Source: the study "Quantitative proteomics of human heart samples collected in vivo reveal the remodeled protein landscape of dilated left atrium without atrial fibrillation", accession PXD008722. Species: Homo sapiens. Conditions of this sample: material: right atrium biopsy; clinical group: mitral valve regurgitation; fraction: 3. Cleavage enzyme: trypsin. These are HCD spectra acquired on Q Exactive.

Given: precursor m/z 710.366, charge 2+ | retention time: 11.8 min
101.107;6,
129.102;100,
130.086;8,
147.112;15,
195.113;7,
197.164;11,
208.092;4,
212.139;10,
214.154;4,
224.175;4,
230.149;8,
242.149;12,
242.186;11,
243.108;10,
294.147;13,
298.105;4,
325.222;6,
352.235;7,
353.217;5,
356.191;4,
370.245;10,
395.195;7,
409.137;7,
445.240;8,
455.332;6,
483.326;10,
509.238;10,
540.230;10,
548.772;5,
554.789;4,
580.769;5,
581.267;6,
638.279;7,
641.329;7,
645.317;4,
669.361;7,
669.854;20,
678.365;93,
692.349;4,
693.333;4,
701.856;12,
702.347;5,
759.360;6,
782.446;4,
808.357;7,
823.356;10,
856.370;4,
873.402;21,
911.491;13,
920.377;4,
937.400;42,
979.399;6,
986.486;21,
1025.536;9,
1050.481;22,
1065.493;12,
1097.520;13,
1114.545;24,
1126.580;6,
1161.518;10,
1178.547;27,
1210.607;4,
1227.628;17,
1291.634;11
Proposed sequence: KIQINNAENTM[Oxidation]K
Probability: 99%
PTMs: oxidation on M11 | Intensity explained: 77% | Observed mass: 1418.717 Da | Order not shown by the fragments: N6-A7
Labelled peaks:
101.107;6 a_1+,
129.102;100 y_1-H2O+,
130.086;8 y_1-NH3+,
147.112;15 y_1+,
195.113;7 unassigned,
197.164;11 unassigned,
208.092;4 unassigned,
212.139;10 unassigned,
214.154;4 unassigned,
224.175;4 b_2-H2O+,
230.149;8 y_2-CH4SO+,
242.149;12 unassigned,
242.186;11 b_2+,
243.108;10 unassigned,
294.147;13 y_2+,
298.105;4 unassigned,
325.222;6 unassigned,
352.235;7 b_3-H2O+,
353.217;5 b_3-NH3+,
356.191;4 internal-QIN,
370.245;10 b_3+,
395.195;7 y_3+,
409.137;7 unassigned,
445.240;8 y_4-CH4SO+,
455.332;6 a_4+,
483.326;10 b_4+,
509.238;10 y_4+,
540.230;10 unassigned,
548.772;5 unassigned,
554.789;4 b_10-H2O++,
580.769;5 y_10-H2O++,
581.267;6 y_10-NH3++,
638.279;7 y_5+,
641.329;7 unassigned,
645.317;4 y_6-CH4SO+,
669.361;7 unassigned,
669.854;20 unassigned,
678.365;93 parent-CH4SO++,
692.349;4 unassigned,
693.333;4 unassigned,
701.856;12 parent-NH3++,
702.347;5 unassigned,
759.360;6 y_7-CH4SO+,
782.446;4 b_7+,
808.357;7 unassigned,
823.356;10 y_7+,
856.370;4 unassigned,
873.402;21 y_8-CH4SO+,
911.491;13 b_8+,
920.377;4 y_8-NH3+,
937.400;42 y_8+,
979.399;6 unassigned,
986.486;21 y_9-CH4SO+,
1025.536;9 b_9+,
1050.481;22 y_9+,
1065.493;12 unassigned,
1097.520;13 unassigned,
1114.545;24 y_10-CH4SO+,
1126.580;6 b_10+,
1161.518;10 y_10-NH3+,
1178.547;27 y_10+,
1210.607;4 unassigned,
1227.628;17 y_11-CH4SO+,
1291.634;11 y_11+